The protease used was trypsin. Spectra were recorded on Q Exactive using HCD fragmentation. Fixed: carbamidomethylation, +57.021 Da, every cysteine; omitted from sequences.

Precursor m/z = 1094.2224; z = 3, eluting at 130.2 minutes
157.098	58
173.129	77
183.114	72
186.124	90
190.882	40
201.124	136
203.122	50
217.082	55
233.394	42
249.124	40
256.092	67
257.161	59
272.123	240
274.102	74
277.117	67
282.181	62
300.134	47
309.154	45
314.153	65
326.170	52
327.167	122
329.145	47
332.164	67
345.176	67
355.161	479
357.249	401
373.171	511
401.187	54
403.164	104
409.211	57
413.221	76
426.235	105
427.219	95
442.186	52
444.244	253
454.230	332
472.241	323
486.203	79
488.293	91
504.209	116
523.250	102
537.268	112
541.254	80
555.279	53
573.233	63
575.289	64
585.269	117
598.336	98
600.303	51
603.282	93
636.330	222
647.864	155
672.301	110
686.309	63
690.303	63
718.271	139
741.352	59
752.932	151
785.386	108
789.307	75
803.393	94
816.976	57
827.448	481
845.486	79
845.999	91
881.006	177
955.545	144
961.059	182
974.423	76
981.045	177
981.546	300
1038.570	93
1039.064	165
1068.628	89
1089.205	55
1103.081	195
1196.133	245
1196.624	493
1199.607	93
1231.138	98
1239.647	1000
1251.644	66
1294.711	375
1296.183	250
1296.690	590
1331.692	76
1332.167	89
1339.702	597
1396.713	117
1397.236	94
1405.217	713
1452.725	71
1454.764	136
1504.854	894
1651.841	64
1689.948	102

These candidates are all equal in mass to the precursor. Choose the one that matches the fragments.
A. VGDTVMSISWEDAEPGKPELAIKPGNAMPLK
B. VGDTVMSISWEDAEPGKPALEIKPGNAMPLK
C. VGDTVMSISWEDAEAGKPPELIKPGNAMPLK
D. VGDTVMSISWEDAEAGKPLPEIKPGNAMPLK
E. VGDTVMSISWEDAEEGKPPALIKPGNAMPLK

D, VGDTVMSISWEDAEAGKPLPEIKPGNAMPLK. A count of matched b and y ions gives 22 for A, 22 for B, 27 for C, 29 for D and 22 for E.

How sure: 99%
Fragment assignments: b2+ = 157.098, int(TV-CO) = 173.129, int(TV-H2O) = 183.114, int(GK) = 186.124, int(TV) = 201.124, int(DT) = 217.082, int(GDT-H2O) = 256.092, int(AGK) = 257.161, b3+ = 272.123, int(GDT) = 274.102, int(TVM-H2O) = 314.153, int(AEAG) = 329.145, int(TVM) = 332.164, a4+ = 345.176, b4-H2O+ = 355.161, y3+ = 357.249, b4+ = 373.171, int(SWE) = 403.164, int(AMPL) = 413.221, a5+ = 444.244, b5-H2O+ = 454.230, b5+ = 472.241, y4+ = 488.293, a6+ = 575.289, b6-H2O+ = 585.269, b6+ = 603.282, y12++ = 647.864, b7-H2O+ = 672.301, b7+ = 690.303, y14++ = 752.932, b8-H2O+ = 785.386, b8+ = 803.393, y15++ = 816.976, y8+ = 827.448, y16++ = 845.486, y17++ = 881.006, y9+ = 955.545, y19++ = 981.045, y19++ 13C = 981.546, y20++ = 1038.570, y20++ 13C = 1039.064, y10+ = 1068.628, y21++ = 1103.081, y22++ = 1196.133, y23-NH3++ = 1231.138, y23++ = 1239.647, y12+ = 1294.711, y24++ = 1296.183, y24++ 13C = 1296.690, y25++ = 1339.702, y26-NH3++ = 1396.713, y26++ = 1405.217, y27++ = 1454.764, y14+ = 1504.854, y16+ = 1689.948